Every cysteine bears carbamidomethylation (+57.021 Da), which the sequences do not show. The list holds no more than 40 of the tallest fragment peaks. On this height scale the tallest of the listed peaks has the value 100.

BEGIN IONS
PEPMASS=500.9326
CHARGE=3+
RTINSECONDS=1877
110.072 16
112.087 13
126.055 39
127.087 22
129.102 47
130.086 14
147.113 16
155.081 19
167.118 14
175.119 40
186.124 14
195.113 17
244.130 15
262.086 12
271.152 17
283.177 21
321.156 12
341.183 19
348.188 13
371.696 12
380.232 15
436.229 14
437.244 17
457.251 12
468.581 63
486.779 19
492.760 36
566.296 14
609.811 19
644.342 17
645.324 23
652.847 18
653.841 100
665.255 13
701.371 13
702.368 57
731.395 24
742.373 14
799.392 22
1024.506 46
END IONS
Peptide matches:
1. PPPGKPQGPPAQ[Deamidated]GGSK, probability 99%
Molecular formula: C66H105N19O21 | Theoretical neutral mass: 1499.7732 Da | Precursor error: +1.8 ppm | Bond coverage: 8 of 15 | Organism: Homo sapiens | Order taken from the database: P3-K5, P6-Q7, P10-Q12, G13-S15
Fragment ions: y1 (147.113); y4 (348.188); y7 (645.324); y8 (742.373); y9 (799.392); y11 (1024.506); y14(2+) (653.841); y14(3+) (436.229); y15(2+) (702.368); y15(3+) (468.581); b2 (195.113); y1-H2O (129.102); y1-NH3 (130.086); a2 (167.118); internal PGK (283.177); internal PPGK (380.232)

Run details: The sample material stems from Homo sapiens. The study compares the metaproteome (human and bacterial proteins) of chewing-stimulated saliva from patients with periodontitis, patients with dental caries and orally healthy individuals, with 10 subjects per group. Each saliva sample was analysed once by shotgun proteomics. Method used for fragmentation: HCD.